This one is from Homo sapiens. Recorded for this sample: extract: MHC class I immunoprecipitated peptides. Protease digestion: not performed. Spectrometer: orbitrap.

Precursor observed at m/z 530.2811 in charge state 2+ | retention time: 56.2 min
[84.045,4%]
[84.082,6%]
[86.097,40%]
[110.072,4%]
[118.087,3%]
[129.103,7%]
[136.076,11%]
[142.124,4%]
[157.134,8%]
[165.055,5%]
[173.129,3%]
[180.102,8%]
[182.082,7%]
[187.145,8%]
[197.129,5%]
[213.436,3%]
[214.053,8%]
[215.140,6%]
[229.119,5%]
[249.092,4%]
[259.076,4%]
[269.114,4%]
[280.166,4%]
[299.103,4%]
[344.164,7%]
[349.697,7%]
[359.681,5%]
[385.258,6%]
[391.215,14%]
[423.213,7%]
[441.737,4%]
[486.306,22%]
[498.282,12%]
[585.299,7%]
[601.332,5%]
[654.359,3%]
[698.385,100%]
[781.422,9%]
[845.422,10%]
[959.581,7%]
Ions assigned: 698.385 is y6 | 86.097 is immonium L/I | 486.306 is y4 | 391.215 is y7-CH4SO(2+) | 498.282 is p-CH4SO(2+) | 845.422 is y7 | 781.422 is y7-CH4SO | 187.145 is a2 | 349.697 is y6(2+) | 344.164 is b3-H2O | 423.213 is y7(2+) | 385.258 is y3 | 215.140 is b2 | 601.332 is y5 | 197.129 is b2-H2O | 249.092 is internal-TM(+15.99)
Top candidate: LTM(+15.99)PDTPRL (confident)
Modifications: oxidation on M3; Calculated mass: 1058.5430 Da; Intensity explained: 67%; Protein match: SLAM family member 7 (SLAMF7, Q9NQ25); Residues: 320-328; Precursor neutral mass: 1058.548 Da; Stretches of unproven order: L1-T2, P7-L9